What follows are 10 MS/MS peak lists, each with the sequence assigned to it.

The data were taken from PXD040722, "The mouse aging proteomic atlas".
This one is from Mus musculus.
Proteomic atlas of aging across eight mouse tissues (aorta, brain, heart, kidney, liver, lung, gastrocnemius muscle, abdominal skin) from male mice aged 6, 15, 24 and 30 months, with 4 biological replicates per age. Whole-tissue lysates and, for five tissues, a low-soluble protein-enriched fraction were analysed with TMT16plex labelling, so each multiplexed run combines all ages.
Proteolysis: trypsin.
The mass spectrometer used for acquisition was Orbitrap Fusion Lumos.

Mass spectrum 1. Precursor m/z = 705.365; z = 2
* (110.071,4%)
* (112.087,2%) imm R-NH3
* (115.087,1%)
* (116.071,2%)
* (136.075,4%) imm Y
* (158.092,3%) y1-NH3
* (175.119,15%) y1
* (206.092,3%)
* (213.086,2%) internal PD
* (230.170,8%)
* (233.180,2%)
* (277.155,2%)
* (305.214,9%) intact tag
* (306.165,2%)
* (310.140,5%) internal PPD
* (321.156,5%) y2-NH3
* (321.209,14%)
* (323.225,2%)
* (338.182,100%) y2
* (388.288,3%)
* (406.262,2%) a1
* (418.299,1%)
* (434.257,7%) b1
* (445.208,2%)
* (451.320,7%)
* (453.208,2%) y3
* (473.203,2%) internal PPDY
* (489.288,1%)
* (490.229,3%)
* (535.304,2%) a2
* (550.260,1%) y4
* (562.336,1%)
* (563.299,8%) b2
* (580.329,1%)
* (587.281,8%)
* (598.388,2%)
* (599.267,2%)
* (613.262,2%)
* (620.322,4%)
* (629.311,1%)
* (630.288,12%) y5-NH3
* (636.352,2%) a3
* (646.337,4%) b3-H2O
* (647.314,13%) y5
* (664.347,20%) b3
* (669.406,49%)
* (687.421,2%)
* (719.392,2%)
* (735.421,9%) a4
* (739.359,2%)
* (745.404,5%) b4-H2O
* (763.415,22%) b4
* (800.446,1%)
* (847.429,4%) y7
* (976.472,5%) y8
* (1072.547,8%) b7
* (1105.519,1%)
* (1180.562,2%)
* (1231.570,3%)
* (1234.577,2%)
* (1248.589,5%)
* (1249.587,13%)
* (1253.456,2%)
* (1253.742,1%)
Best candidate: [TMTpro]-EETVPPDYR
ID confidence: secure
Next best: none
Modifications: a TMTpro tag on the N-terminus | Calculated mass: 1408.7159 Da | Neutral mass: 1408.715 Da

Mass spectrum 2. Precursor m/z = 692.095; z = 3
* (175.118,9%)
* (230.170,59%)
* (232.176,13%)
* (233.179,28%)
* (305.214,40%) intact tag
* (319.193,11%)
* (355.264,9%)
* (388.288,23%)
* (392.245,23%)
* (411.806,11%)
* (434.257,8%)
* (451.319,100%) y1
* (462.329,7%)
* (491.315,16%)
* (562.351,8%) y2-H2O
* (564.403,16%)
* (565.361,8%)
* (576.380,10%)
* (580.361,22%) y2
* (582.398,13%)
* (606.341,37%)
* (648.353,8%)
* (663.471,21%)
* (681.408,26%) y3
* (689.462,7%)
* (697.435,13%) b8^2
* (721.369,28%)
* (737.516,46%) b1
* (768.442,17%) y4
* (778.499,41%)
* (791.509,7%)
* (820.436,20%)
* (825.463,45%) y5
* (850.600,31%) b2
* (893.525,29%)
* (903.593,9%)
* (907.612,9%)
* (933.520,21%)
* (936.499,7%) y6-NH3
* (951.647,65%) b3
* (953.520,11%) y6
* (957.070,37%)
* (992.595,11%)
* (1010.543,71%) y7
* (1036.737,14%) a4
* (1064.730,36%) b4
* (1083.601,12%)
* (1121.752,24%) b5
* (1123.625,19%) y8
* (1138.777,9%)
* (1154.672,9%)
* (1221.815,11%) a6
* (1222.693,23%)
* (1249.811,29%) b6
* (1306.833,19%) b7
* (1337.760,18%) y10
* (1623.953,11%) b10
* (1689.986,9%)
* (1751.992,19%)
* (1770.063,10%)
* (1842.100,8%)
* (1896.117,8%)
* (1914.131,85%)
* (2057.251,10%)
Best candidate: [TMTpro]-K[TMTpro]ITIGQGSTEK[TMTpro]
ID confidence: secure
Next best: none
Modifications: a TMTpro tag on the N-terminus, a TMTpro tag on K1 and a TMTpro tag on K11 | Calculated mass: 2073.2615 Da | Neutral mass: 2073.263 Da

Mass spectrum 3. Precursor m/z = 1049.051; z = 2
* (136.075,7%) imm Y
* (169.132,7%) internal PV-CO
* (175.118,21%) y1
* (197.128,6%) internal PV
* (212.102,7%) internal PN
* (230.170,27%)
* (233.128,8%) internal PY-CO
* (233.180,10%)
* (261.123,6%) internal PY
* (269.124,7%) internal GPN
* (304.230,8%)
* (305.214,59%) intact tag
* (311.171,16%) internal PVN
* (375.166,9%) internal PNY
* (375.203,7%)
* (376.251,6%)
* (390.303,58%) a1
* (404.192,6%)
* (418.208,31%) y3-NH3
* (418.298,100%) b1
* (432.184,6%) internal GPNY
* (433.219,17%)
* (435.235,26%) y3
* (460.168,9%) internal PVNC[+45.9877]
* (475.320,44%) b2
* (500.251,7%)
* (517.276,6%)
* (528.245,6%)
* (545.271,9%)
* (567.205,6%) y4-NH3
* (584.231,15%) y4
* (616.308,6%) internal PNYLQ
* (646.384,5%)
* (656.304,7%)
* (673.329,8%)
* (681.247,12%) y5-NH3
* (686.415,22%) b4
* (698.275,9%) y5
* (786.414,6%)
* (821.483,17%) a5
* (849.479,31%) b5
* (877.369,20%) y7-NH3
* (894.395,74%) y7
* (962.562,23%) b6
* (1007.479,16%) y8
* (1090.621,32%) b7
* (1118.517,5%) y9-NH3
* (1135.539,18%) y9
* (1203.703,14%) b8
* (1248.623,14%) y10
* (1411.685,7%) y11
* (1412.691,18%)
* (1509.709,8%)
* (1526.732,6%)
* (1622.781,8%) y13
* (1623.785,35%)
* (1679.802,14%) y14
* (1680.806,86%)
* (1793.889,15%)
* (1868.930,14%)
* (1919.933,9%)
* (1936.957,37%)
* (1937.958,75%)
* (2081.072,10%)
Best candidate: [+304.2071]-LGPNYLQIPVNC[+45.9877]PYR
ID confidence: probable
Next best: none
Neutral mass: 2096.087 Da

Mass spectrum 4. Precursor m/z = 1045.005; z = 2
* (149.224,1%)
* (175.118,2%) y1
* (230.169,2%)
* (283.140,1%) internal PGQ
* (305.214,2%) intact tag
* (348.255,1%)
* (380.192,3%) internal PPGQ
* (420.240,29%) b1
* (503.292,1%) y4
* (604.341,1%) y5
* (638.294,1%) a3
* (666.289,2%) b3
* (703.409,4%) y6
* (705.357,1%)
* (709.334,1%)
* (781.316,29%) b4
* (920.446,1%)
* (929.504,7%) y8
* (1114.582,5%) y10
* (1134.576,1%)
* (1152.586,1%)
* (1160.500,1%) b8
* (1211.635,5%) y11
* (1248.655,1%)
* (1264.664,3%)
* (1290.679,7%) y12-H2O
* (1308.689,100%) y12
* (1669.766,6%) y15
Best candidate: [+304.2071]-DPC[+45.9877]DPPGQPEVTNITR
ID confidence: probable
Next best: none
Neutral mass: 2087.995 Da

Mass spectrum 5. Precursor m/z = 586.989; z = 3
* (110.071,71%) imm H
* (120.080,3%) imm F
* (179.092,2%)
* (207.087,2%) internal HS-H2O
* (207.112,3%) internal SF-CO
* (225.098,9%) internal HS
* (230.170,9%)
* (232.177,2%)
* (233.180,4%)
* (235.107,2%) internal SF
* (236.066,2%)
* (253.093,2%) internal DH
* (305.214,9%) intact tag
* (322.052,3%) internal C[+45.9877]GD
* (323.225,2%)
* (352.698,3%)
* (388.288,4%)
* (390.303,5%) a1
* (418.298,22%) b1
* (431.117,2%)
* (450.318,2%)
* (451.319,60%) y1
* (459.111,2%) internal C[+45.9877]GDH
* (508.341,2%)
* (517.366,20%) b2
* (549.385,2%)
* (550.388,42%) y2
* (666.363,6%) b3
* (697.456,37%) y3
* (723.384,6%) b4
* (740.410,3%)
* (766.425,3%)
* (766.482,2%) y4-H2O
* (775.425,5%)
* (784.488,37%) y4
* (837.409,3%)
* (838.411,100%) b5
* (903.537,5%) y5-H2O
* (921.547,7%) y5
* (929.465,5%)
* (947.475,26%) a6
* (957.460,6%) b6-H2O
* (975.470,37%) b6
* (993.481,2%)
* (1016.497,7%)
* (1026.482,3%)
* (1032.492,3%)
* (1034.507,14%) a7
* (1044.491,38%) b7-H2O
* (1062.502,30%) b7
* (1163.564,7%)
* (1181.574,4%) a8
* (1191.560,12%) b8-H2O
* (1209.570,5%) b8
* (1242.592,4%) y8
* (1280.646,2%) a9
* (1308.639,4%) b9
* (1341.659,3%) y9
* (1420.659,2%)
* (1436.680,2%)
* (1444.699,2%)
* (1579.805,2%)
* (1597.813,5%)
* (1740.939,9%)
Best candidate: [+304.2071]-LVC[+45.9877]GDHSFVK[+304.2071]
ID confidence: probable
Next best: none
Neutral mass: 1757.945 Da

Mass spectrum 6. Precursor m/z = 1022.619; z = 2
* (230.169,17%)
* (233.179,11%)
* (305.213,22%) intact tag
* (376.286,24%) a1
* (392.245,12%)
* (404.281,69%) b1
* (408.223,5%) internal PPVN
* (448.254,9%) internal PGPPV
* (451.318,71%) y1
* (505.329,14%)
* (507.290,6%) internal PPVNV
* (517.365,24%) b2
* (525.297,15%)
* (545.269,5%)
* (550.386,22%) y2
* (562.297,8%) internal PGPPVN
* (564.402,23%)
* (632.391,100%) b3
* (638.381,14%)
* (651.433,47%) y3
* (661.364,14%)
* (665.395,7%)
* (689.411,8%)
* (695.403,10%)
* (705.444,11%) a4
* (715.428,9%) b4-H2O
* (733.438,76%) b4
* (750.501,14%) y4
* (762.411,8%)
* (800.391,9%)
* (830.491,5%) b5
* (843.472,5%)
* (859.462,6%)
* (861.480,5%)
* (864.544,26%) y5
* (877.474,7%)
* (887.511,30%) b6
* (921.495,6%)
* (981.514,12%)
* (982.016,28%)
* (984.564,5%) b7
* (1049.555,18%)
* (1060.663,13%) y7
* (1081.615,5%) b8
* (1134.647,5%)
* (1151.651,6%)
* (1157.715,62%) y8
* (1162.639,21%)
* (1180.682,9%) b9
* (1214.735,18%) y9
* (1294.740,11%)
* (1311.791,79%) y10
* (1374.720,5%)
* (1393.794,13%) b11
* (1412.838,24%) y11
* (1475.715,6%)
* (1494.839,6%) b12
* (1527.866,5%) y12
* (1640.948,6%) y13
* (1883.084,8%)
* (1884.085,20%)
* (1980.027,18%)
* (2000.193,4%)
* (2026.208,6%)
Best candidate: [TMTpro]-VLDTPGPPVNVTVK[TMTpro]
ID confidence: secure
Next best: none
Modifications: a TMTpro tag on the N-terminus and a TMTpro tag on K14 | Calculated mass: 2043.2225 Da | Neutral mass: 2043.223 Da

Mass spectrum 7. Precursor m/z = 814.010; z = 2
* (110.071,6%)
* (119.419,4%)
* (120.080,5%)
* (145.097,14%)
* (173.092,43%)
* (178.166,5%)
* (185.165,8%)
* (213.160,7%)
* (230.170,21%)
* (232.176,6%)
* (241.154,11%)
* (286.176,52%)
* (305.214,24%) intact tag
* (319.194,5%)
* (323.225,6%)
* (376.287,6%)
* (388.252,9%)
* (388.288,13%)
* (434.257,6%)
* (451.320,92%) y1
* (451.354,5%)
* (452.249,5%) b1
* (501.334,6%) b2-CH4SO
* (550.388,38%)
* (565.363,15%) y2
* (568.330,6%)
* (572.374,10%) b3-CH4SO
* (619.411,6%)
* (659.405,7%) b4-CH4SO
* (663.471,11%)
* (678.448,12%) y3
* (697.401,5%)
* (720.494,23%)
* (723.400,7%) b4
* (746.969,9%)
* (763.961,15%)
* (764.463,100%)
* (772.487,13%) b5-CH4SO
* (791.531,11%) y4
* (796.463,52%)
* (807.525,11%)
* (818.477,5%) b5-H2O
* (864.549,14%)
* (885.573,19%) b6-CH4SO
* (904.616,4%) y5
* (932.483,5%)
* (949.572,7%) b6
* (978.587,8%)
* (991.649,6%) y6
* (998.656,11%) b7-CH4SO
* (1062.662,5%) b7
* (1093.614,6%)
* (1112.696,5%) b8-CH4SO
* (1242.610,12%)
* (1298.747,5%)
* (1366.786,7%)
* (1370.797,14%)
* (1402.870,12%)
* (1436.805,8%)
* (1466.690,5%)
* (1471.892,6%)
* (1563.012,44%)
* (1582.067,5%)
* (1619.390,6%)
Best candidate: [TMTpro]-M[Oxidation]LASILINK[TMTpro]
ID confidence: secure
Next best: none
Modifications: a TMTpro tag on the N-terminus, oxidation on M1 and a TMTpro tag on K9 | Calculated mass: 1626.0035 Da | Neutral mass: 1626.005 Da

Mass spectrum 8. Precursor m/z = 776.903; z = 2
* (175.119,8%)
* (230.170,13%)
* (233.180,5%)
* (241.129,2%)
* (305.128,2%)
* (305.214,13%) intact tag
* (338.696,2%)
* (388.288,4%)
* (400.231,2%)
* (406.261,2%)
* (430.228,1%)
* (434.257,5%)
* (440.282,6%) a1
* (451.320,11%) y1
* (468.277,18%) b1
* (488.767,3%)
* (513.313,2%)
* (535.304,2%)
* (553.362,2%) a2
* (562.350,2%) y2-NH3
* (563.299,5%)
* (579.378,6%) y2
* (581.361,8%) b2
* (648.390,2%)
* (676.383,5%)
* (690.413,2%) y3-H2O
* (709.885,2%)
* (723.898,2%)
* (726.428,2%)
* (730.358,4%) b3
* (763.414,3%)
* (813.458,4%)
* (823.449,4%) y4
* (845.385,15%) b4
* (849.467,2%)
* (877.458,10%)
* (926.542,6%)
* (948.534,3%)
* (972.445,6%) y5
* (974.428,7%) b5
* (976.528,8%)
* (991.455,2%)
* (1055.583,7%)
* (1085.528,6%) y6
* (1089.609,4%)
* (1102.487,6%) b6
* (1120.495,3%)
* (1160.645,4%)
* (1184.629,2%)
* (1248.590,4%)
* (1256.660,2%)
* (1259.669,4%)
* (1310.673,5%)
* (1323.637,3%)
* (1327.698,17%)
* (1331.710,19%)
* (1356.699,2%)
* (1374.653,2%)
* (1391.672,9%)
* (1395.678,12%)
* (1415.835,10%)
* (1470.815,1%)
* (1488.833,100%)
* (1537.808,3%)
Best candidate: [+304.2071]-YLC[+45.9877]DEQK[+304.2071]
ID confidence: probable
Next best: none
Neutral mass: 1551.791 Da

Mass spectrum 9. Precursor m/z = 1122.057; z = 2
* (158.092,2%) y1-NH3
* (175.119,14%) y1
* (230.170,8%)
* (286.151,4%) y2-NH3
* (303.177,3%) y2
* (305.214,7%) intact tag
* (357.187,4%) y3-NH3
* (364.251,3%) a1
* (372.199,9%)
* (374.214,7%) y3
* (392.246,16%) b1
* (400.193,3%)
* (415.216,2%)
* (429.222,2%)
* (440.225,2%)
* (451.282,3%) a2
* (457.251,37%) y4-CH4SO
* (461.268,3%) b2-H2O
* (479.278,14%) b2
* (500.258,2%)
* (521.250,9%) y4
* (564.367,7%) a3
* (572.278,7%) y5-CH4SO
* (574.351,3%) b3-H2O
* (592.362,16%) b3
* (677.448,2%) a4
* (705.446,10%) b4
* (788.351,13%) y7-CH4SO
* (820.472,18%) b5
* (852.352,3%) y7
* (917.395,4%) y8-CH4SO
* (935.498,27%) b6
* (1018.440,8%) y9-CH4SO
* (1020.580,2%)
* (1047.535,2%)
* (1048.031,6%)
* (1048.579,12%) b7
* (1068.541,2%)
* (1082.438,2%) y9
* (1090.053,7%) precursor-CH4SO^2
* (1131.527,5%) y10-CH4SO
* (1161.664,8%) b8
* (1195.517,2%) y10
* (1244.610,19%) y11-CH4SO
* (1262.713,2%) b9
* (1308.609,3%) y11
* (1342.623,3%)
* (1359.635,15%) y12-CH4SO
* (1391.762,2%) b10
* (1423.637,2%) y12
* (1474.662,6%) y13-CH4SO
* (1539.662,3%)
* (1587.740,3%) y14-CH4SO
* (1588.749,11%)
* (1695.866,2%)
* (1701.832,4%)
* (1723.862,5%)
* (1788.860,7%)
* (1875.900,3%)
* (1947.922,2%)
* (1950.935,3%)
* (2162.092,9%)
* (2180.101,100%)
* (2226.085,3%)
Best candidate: [TMTpro]-SSLLDDLLTESEDM[Oxidation]AQR
ID confidence: secure
Next best: none
Modifications: a TMTpro tag on the N-terminus and oxidation on M14 | Calculated mass: 2242.0959 Da | Neutral mass: 2242.099 Da

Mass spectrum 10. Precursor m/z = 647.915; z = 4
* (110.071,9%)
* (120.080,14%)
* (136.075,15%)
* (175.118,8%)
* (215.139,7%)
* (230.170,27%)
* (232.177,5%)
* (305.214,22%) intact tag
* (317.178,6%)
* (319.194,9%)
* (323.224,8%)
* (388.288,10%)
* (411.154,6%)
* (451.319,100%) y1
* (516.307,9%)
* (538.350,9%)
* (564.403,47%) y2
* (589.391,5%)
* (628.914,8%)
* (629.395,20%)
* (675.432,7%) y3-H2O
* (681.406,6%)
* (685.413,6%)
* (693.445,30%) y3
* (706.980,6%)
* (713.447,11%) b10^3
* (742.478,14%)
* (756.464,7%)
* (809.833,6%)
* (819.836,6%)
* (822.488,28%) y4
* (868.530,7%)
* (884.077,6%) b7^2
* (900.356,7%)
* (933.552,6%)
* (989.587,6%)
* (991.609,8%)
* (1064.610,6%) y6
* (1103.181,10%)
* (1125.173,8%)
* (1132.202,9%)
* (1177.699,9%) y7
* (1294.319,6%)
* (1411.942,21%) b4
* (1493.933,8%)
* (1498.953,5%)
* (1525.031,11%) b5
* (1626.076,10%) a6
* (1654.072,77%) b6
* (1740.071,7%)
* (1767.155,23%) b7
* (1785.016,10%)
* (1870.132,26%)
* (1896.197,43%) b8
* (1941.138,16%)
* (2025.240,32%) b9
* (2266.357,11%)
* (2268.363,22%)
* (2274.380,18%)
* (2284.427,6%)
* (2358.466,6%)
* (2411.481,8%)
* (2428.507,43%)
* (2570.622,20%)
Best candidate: [TMTpro]-K[TMTpro]K[TMTpro]LELELEELK[TMTpro]
ID confidence: secure
Next best: none
Modifications: a TMTpro tag on the N-terminus, a TMTpro tag on K1, a TMTpro tag on K2 and a TMTpro tag on K11 | Calculated mass: 2587.6307 Da | Neutral mass: 2587.631 Da